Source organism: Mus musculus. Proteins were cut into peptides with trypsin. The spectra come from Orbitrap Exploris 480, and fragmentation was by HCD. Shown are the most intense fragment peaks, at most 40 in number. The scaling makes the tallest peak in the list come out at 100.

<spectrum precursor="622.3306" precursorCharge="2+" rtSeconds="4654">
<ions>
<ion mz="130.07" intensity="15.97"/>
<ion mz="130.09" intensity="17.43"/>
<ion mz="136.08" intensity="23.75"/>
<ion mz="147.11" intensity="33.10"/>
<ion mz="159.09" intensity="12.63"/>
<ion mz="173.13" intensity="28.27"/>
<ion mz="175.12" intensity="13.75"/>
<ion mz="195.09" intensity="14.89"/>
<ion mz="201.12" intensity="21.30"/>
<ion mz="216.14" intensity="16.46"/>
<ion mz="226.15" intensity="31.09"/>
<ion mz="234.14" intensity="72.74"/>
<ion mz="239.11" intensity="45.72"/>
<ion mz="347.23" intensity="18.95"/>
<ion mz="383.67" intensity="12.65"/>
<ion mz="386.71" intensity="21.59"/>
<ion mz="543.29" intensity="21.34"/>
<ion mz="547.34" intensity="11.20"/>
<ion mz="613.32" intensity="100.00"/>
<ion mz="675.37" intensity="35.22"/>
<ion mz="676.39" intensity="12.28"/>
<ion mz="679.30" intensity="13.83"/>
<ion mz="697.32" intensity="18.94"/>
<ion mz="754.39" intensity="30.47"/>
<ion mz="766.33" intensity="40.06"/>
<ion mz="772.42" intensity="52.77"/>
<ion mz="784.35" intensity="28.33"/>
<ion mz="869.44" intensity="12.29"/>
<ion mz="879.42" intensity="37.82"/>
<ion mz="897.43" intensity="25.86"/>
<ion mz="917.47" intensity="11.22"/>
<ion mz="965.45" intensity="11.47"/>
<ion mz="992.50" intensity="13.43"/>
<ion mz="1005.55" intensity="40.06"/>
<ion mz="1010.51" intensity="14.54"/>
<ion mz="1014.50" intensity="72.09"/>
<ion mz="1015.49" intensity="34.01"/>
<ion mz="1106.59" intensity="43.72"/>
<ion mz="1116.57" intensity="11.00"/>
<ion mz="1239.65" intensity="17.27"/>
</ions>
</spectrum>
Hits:
1. HTESLESLLSK (99%)
Theoretical neutral mass: 1242.6456 Da
From protein: Cytoskeleton-associated protein 4 (Ckap4, Q8BMK4)
Position in protein: 410-420
Protein's organism: Mus musculus
Neutral mass: 1242.647 Da
Annotation:
- y1-NH3, 130.09
- y1, 147.11
- y2-H2O, 216.14
- y2, 234.14
- b2, 239.11
- y3, 347.23
- b7-H2O++, 383.67
- y5, 547.34
- p-H2O++, 613.32
- y6, 676.39
- b6-H2O, 679.30
- b7-H2O, 766.33
- b7, 784.35
- b8-H2O, 879.42
- b8, 897.43
- b9-H2O, 992.50
- y9, 1005.55
- b9, 1010.51
- y10, 1106.59
Likely co-fragmented peptide: LSDYFPKPYPNPEAAR/3 at m/z 622.31, with y1 175.12, b2 201.12, y5 543.29, y7 754.39, y9 1014.50, y11 1239.65